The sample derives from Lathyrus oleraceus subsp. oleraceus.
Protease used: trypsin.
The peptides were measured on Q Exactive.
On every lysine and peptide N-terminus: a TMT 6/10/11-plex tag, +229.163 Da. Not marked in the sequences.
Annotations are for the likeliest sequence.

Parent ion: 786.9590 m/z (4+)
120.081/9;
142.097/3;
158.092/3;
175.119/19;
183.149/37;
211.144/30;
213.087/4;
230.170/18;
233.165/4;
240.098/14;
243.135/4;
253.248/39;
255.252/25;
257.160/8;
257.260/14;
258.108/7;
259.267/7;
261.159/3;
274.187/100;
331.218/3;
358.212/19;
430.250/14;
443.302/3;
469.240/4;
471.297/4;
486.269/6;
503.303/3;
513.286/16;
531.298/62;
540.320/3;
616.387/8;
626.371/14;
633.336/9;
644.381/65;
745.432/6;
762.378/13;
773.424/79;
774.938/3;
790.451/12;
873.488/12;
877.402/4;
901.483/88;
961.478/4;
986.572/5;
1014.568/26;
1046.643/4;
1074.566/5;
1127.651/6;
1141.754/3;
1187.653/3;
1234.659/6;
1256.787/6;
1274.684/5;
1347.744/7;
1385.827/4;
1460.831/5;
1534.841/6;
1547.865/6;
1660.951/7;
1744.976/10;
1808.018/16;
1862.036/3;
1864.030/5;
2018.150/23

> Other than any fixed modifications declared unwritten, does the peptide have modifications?
No, none to report.

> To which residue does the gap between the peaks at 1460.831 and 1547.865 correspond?
Here the gap is 87.034, a match for serine (S) with its residue mass of 87.032.

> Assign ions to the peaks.
* 274.187 = y2
* 901.483 = b6
* 773.424 = b5
* 644.381 = b4
* 531.298 = b3
* 183.149 = internal LP-28
* 211.144 = internal LP
* 1014.568 = b7
* 2018.150 = y15
* 358.212 = internal PIF
* 175.119 = y1
* 230.170 = whole tag
* 1808.018 = y13
* 513.286 = b3-18
* 626.371 = b4-18
* 240.098 = internal EQ-18
* 430.250 = b2
* 762.378 = y6
* 873.488 = a6
* 633.336 = y5
* 120.081 = imm. F
* 616.387 = a4
* 257.160 = y2-17
* 1660.951 = y12
* 1347.744 = y9
* 258.108 = internal EQ
* 1234.659 = y8
* 745.432 = a5
* 1127.651 = b8
* 1547.865 = y11
* 486.269 = y4
* 986.572 = a7
* 1460.831 = y10
* 243.135 = internal IE
* 877.402 = y7
* 233.165 = internal IF-28
* 469.240 = y4-17
* 213.087 = internal PD
* 471.297 = internal LPIF
* 503.303 = a3
* 261.159 = internal IF
* 158.092 = y1-17
* 331.218 = a1

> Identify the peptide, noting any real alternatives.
{"EATIEQLLPIFLSLLKDEFPDVR": 0.99}

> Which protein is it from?
Phosphatase PP2A regulatory subunit A/Splicing factor 3B subunit 1-like HEAT repeat domain-containing protein (KIW84_066139, A0A9D4WGY5, Pisum sativum), residues 353 to 375 (shared; other genes: 2).